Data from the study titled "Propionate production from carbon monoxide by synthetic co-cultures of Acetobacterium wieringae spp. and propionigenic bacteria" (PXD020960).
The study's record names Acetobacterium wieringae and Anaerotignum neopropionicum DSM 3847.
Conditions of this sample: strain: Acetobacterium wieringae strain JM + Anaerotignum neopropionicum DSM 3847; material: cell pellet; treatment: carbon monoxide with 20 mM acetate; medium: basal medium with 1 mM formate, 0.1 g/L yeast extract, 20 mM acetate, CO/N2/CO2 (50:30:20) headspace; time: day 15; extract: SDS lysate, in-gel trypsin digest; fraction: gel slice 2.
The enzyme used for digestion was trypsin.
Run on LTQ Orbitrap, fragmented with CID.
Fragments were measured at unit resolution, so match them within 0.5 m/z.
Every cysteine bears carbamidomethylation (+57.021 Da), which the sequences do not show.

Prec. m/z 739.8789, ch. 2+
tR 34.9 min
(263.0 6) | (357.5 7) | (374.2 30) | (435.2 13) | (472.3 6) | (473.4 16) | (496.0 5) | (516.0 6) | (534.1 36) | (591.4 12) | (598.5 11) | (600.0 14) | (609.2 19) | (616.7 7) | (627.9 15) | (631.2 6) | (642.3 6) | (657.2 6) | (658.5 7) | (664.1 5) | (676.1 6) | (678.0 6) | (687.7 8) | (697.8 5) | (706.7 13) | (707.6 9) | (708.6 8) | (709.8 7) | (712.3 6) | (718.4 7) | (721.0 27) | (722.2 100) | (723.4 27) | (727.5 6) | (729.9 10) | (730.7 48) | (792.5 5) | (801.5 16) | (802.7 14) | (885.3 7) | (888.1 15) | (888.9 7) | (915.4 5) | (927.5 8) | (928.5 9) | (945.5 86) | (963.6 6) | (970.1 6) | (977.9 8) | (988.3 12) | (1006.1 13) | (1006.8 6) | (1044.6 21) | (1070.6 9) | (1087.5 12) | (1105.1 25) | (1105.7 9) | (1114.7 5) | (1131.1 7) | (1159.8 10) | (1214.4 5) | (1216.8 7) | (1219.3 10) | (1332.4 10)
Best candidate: DFGDVGSNTLVNIK
Reliability: confident
Other possibilities: nothing close
Elemental formula: C64H103N17O23
Precursor error: +1.3 ppm
Matched intensity: 48%
Source protein: Phosphopentomutase (deoB, A0A136WBJ8)
Organism: Anaerotignum neopropionicum
Precursor neutral mass: 1477.743 Da
Order not fixed by the main ion series: D1-F2, T9-V11
Labelled peaks: 263.0 [b2], 374.2 [y3], 435.2 [b4], 473.4 [y4 or y9(2+)], 516.0 [b5-H2O], 534.1 [b5], 591.4 [b6], 600.0 [y12-H2O(2+)], 609.2 [y12(2+)], 687.7 [y6], 730.7 [prec-H2O(2+)], 792.5 [b8], 801.5 [y7], 927.5 [y9-H2O], 928.5 [y9-NH3], 945.5 [y9], 988.3 [b10-H2O], 1044.6 [y10], 1087.5 [b11-H2O], 1105.7 [b11], 1159.8 [y11], 1216.8 [y12], 1219.3 [b12], 1332.4 [b13]